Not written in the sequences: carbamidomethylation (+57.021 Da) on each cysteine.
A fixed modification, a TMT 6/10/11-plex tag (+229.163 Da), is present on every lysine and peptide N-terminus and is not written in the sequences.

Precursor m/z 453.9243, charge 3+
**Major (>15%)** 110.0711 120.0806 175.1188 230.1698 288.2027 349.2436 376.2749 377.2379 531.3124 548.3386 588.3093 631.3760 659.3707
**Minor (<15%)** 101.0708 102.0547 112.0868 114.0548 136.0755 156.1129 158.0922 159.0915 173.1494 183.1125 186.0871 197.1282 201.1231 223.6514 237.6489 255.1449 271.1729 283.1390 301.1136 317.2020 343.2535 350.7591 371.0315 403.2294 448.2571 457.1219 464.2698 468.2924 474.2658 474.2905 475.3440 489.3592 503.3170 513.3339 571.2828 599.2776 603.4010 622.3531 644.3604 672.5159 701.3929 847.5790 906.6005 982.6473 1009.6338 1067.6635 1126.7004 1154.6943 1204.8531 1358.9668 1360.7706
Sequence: FPGQLNADLR
Match confidence: 99%
Lower-ranked matches: none in contention
PTMs: only the fixed ones; Chemical formula: C58[13C]4H99N16[15N]O17; Calculated monoisotopic mass: 1358.7509 Da; Precursor mass error: +0.1 ppm; Explained intensity: 61%; Bonds covered: 9 of 9; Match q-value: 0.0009; Neutral mass: 1358.751 Da
Fragment matches: 101.07 = Imm-Q; 112.09 = Imm-R-NH3; 120.08 = Imm-F; 158.09 = y1-NH3+; 175.12 = y1+; 186.09 = internal GQ; 230.17 = tag ion; 271.17 = y2-NH3+; 283.14 = internal PGQ; 288.20 = y2+; 301.11 = internal NAD; 349.24 = a1+; 377.24 = b1+; 403.23 = y3+; 474.27 = y4+; 474.29 = b2+; 503.32 = a3+; 531.31 = b3+; 571.28 = y5-NH3+; 588.31 = y5+; 631.38 = a4+; 659.37 = b4+; 701.39 = y6+

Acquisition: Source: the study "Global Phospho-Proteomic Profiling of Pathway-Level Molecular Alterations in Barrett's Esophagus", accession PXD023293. Organism of origin: Homo sapiens. Cleavage enzyme: trypsin. The experiment used Q Exactive HF-X as its mass spectrometer. Note that fragments of known charge are reported as if singly charged.